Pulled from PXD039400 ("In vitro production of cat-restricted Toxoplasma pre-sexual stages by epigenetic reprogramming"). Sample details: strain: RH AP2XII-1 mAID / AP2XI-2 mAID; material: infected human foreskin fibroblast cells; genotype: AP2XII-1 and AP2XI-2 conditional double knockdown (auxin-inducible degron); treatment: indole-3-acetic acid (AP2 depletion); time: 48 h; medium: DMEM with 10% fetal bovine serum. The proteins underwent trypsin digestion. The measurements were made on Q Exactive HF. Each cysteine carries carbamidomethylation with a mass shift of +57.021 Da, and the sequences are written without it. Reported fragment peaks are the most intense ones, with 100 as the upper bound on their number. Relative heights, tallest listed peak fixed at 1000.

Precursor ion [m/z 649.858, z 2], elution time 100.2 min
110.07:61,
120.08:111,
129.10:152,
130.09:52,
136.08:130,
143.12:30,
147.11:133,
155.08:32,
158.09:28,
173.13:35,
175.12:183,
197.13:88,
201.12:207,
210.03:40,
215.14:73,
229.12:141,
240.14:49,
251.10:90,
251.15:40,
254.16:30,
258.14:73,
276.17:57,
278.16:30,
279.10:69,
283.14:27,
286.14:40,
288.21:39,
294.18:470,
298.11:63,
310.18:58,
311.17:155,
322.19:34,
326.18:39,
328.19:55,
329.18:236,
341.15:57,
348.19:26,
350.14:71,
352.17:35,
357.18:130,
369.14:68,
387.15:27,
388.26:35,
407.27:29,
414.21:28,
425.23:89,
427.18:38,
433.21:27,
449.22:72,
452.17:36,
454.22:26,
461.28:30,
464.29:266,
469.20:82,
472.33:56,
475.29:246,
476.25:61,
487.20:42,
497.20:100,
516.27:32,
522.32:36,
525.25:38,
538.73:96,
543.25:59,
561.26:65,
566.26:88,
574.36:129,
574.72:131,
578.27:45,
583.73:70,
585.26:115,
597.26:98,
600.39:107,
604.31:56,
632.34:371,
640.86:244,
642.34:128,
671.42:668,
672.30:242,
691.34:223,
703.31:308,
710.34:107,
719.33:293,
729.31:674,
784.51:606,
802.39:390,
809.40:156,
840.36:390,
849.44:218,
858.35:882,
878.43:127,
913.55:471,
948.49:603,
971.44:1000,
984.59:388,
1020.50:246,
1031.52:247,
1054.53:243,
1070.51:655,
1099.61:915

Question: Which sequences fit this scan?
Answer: QADAEIAQLAIR [confident]

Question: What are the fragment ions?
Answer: 158.09 is y1-NH3; 175.12 is y1; 288.21 is y2; 298.11 is b3-NH3; 369.14 is b4-NH3; 472.33 is y4; 497.20 is b5-H2O; 600.39 is y5; 640.86 is parent-H2O(2+); 671.42 is y6; 784.51 is y7; 913.55 is y8; 984.59 is y9; 1099.61 is y10

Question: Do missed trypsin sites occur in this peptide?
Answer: Zero missed sites.

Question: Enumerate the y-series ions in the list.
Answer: y1, y2, y4, y5, y6, y7, y8, y9 and y10.